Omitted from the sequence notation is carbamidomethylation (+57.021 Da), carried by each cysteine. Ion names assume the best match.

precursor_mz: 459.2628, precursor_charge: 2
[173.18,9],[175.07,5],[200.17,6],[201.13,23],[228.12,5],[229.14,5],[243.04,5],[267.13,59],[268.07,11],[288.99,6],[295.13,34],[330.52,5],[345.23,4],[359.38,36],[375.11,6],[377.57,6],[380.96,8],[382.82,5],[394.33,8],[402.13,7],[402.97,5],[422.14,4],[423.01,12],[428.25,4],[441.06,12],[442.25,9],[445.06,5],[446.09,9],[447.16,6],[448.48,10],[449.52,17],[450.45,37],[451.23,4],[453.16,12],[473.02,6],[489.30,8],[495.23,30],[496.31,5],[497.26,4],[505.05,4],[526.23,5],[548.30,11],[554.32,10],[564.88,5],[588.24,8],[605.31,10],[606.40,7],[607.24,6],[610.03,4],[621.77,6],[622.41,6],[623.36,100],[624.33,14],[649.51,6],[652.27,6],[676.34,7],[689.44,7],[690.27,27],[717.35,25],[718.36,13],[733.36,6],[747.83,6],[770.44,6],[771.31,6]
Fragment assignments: 394.33 y3, 495.23 y4, 623.36 y5, 770.44 y6, 295.13 b2, 423.01 b3, 652.27 b5, 605.31 y5-H2O, 267.13 a2, 450.45 precursor-H2O²⁺, 624.33 y5 iso1
Ranked matches:
  FFQTQIK[Label:13C(6)] (firm, 99%)
Mods: a heavy SILAC label on K7 | Chemical formula: C38[13C]6H66N10O11 | Precursor error: -0.4 ppm | Share of listed intensity explained: 41% | Cleavages seen: 5 of 6 | Protein: Long-chain-fatty-acid--CoA ligase 5 (Acsl5, Q8JZR0) | Species: Mus musculus | Observed mass: 916.511 Da

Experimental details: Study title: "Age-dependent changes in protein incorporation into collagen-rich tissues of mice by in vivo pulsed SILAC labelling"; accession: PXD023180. Species sampled: Mus musculus. Conditions of this sample: treatment: pulsed SILAC heavy lysine diet. The proteins were cleaved with trypsin. The peptide ions were fragmented by CID. Fragment masses are of low resolution, good to about 0.5 m/z.